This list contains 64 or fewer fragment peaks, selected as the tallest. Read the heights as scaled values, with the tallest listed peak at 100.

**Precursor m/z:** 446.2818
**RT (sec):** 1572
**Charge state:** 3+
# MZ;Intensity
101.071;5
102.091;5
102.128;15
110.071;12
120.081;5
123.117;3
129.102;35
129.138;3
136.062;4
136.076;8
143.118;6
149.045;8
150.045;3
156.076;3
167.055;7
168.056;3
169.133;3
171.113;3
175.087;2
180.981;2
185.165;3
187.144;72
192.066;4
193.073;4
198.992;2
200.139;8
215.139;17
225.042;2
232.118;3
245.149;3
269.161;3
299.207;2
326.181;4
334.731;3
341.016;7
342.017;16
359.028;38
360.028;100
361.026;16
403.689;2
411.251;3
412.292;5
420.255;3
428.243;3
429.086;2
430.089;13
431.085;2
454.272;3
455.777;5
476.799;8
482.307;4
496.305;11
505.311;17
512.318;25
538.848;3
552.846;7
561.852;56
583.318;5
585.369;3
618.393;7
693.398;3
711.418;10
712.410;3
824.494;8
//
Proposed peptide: TLVAKLKEKGHI - 99%
Formula: C61H109N17O16 | Error: -0.2 ppm | Matched intensity: 38% | Bond coverage: 10 of 11 | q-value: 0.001 | From protein: Electron transfer flavoprotein subunit beta (LOC103518880, A0A1S4EMQ4) | Protein positions: 92-103 | Organism: Diaphorina citri | Neutral mass: 1335.824 Da | Order not shown by the fragments: H11-I12
Labelled peaks:
269.161 → y2
326.181 → y3
454.272 → y4
583.318 → y5
711.418 → y6
824.494 → y7
476.799 → y8^2
512.318 → y9^2
561.852 → y10^2
618.393 → y11^2
215.139 → b2
693.398 → y6-H2O
552.846 → y10-H2O^2
187.144 → a2
299.207 → internal-VAK
412.292 → internal-LVAK
110.071 → imm. H

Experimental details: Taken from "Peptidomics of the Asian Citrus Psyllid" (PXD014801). The sample originates from Diaphorina citri. The experiment did not involve protease digestion of the sample. The instrument in this experiment was Orbitrap Fusion Lumos.